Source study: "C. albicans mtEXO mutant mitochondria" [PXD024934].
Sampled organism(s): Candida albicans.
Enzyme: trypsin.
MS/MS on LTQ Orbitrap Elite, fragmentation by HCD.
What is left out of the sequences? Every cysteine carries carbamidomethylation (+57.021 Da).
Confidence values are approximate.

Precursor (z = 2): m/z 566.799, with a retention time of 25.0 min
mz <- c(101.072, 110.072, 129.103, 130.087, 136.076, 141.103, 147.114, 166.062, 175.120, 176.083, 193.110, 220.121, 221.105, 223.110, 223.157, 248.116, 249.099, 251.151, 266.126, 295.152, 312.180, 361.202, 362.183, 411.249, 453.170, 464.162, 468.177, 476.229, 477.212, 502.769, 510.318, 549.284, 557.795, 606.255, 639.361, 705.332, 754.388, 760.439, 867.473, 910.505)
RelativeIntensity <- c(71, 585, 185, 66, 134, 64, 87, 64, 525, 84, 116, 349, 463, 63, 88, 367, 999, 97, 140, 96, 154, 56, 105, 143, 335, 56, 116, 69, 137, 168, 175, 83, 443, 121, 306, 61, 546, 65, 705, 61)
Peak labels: y1 +R = 175.120 | y2 +H = 312.180 | y3 +V = 411.249 | y4 +V = 510.318 | y5 +E = 639.361 | y6 +D = 754.388 | y7 +L = 867.473 | y8²⁺ +H = 502.769 | b2 +QH = 266.126 | y2-NH3 = 295.152 | b2-H2O = 248.116 | b2-NH3 = 249.099 | b3-H2O = 361.202 | b3-NH3 = 362.183 | b4-H2O = 476.229 | b4-NH3 = 477.212 | b5-NH3 = 606.255 | a1 = 101.072 | p-H2O²⁺ = 557.795 | internal HL-CO = 223.157 | internal HL = 251.151 | immonium H = 110.072
Possible peptides:
  QHLDEVVHR | 0.99
Mods: none | Chemical formula: C48H77N17O15 | Theoretical neutral mass: 1131.5785 Da | Matched intensity: 71% | Backbone bonds with an ion: 8 of 8 | Measured neutral mass: 1131.583 Da | Residues whose order the peaks leave open: none